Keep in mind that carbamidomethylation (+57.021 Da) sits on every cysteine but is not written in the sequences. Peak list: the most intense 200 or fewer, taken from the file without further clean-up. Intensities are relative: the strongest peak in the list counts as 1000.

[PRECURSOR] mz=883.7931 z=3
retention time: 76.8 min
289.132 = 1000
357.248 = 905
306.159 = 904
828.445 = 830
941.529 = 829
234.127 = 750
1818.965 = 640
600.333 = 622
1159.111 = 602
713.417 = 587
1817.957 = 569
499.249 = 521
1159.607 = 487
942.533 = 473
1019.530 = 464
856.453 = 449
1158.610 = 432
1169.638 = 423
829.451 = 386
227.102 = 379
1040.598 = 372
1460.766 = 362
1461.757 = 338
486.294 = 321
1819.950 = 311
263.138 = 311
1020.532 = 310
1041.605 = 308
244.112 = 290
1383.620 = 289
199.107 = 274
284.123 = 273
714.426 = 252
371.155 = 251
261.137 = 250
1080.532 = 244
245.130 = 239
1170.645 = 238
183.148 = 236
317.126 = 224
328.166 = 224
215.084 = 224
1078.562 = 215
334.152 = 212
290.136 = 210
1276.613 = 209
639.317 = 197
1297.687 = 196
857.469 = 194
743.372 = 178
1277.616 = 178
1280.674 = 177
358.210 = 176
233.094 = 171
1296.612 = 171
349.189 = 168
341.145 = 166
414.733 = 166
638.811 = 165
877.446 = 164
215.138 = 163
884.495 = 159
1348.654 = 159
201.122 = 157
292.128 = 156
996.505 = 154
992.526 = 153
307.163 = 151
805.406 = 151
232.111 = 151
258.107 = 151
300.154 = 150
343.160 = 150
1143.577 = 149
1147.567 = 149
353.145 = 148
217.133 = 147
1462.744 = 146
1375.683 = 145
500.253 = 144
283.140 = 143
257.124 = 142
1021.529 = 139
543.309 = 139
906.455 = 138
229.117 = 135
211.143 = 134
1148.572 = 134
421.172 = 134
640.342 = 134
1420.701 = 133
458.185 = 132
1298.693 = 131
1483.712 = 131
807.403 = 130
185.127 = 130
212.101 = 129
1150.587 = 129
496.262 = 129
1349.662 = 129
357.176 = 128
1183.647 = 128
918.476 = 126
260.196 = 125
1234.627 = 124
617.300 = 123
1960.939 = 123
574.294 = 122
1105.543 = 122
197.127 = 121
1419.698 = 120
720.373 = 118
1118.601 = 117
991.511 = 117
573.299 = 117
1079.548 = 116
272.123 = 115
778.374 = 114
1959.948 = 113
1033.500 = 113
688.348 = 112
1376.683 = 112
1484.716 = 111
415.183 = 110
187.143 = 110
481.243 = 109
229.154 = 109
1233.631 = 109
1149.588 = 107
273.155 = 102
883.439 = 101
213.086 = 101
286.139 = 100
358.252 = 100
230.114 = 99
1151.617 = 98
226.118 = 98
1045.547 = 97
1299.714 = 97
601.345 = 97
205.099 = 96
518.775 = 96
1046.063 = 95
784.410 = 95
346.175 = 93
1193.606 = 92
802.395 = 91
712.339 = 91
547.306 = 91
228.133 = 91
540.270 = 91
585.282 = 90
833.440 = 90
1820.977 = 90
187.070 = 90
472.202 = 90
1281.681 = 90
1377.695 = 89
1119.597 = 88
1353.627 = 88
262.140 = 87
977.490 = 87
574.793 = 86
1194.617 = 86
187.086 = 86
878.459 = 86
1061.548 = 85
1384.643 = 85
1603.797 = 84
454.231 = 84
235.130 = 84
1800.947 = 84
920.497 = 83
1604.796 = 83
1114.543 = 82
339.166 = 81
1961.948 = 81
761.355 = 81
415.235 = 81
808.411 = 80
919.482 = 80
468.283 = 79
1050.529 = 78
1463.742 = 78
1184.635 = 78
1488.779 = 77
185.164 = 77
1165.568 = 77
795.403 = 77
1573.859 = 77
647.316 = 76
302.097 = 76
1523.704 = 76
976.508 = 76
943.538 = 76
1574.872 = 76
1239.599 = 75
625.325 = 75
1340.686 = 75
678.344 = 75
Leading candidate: WFPEGSKPFIYQEVIDLGGEPIK (confidence 99%)
Modifications: none; Molecular formula: C127H185N27O35; Calculated mass: 2648.3526 Da; Precursor mass error: +1.8 ppm; Backbone bonds with an ion: 16 of 22; Species: Homo sapiens; Precursor neutral mass: 2648.357 Da; Peptide ends: one end was not made by the enzyme
Fragment matches: int. LGG (228.133), y2 (260.196), int. GSK (273.155), int. PEG (284.123), int. DLG (286.139), a2 (306.159), a2 M+1 (307.163), b2 (334.152), int. QEV-H2O (339.166), int. GGEP (341.145), int. DLGG (343.160), int. QEV (357.176), y3 (357.248), int. PFI (358.210), y3 M+1 (358.252), int. PEGS (371.155), y8(2+) (414.733), y8(2+) M+1 (415.235), int. YQE (421.172), y4-H2O (468.283), y4 (486.294), int. PEGSK (499.249), int. PEGSK M+1 (500.253), y5 (543.309), y6 (600.333), y12-H2O(2+) (640.342), y7 (713.417), y7 M+1 (714.426), int. PFIYQE (778.374), y8 (828.445), y8 M+1 (829.451), y9 (941.529), y9 M+1 (942.533), y9 M+2 (943.538), y10 (1040.598), y10 M+1 (1041.605), y19(2+) (1045.547), y11-H2O (1151.617), y21(2+) (1158.610), y21(2+) M+1 (1159.111), y21(2+) M+2 (1159.607), y11 (1169.638), y11 M+1 (1170.645), y12-NH3 (1280.674), y12-NH3 M+1 (1281.681), y12 (1297.687), y12 M+1 (1298.693), y13 (1460.766), y13 M+1 (1461.757), y14 (1573.859), y14 M+1 (1574.872), y16-NH3 (1800.947), y16 (1817.957), y16 M+1 (1818.965)

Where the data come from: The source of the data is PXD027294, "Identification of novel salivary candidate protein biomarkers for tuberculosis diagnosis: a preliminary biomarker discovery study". Taxonomy: Homo sapiens. Sample details: material: saliva. Digested with trypsin. Mass spectrometer Q Exactive, fragmentation HCD.